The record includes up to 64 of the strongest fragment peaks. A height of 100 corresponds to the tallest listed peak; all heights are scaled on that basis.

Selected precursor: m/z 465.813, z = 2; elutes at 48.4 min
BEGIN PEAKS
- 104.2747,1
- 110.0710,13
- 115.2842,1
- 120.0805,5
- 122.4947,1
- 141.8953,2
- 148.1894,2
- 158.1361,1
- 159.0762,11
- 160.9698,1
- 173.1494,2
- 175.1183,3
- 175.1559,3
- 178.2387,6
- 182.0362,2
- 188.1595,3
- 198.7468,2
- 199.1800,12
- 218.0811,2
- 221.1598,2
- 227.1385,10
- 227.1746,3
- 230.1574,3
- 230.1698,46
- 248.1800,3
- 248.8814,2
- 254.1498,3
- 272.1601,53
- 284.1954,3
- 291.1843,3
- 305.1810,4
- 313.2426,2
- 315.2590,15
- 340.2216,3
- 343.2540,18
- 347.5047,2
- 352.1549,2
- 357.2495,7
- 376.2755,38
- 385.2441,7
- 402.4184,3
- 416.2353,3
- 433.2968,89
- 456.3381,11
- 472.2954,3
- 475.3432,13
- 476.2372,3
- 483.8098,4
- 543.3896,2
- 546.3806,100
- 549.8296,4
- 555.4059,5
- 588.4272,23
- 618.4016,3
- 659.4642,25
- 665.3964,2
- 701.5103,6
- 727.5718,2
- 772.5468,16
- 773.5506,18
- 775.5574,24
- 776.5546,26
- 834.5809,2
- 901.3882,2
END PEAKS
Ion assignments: 376.2755: y1+, 433.2968: y2+, 546.3806: y3+, 659.4642: y4+, 772.5468: y5+, 159.0762: b2+, 272.1601: b3+, 385.2441: b4+, 254.1498: b3-H2O+, 357.2495: a4+, 199.1800: internal LI-CO, 227.1746: internal LI, 284.1954: internal GLI, 230.1698: intact tag
Top candidate: TGLIIGK(+229.16)
Estimated probability: 95%
Mods: a TMT 6/10/11-plex tag on K7 | Elemental formula: C40[13C]4H80N9[15N]O11 | Theoretical neutral mass: 929.6113 Da | Share of listed intensity explained: 60% | Source protein: K Homology domain-containing protein (FUBP1, A0ABI7XHV3) | Species: Felis catus | Order taken from the database: T1-G2

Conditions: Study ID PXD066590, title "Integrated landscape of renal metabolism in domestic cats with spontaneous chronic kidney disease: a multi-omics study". Sample from Felis catus. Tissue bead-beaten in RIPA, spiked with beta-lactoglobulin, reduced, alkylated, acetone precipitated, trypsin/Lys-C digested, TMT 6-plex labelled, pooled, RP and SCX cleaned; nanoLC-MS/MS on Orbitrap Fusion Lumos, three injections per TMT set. Recorded for this sample: material: kidney medulla. Protein cleavage by trypsin. Run on Orbitrap Fusion Lumos.